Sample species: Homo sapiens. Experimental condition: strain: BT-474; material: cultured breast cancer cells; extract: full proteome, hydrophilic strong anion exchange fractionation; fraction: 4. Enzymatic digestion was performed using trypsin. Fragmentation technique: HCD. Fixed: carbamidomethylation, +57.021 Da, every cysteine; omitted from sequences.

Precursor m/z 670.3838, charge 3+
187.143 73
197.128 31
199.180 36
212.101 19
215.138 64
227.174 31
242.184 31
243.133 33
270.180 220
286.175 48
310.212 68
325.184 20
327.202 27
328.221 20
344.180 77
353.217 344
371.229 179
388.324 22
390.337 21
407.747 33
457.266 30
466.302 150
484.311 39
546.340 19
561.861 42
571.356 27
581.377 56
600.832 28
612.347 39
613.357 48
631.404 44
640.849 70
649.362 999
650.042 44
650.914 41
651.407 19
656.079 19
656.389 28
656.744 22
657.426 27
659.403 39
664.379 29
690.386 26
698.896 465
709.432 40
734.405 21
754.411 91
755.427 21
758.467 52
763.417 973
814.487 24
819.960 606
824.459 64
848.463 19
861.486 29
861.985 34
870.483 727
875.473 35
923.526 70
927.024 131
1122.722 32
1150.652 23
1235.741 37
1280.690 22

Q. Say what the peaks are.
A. 187.14: internal LT-CO | 197.13: internal VP | 215.14: internal LT | 242.18: a2 | 243.13: internal LE | 270.18: b2 | 310.21: internal LTL-H2O | 328.22: internal LTL | 344.18: internal TLE | 353.22: b3-H2O | 371.23: b3 | 407.75: y7(2+) | 457.27: internal LTLE | 466.30: b4-H2O | 484.31: b4 | 571.36: y5 | 600.83: y11(2+) | 613.36: b5 | 640.85: y12-NH3(2+) | 649.36: y12(2+) | 664.38: parent-H2O(3+) | 690.39: y13-NH3(2+) | 698.90: y13(2+) | 754.41: y14-H2O(2+) | 763.42: y14(2+) | 814.49: y7 | 819.96: y15(2+) | 870.48: y16(2+) | 927.02: y17(2+) | 1280.69: y12-NH3

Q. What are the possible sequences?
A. [Carbamyl]-LLTLEVPGVTESRPSVLR
Chance of being right: 99%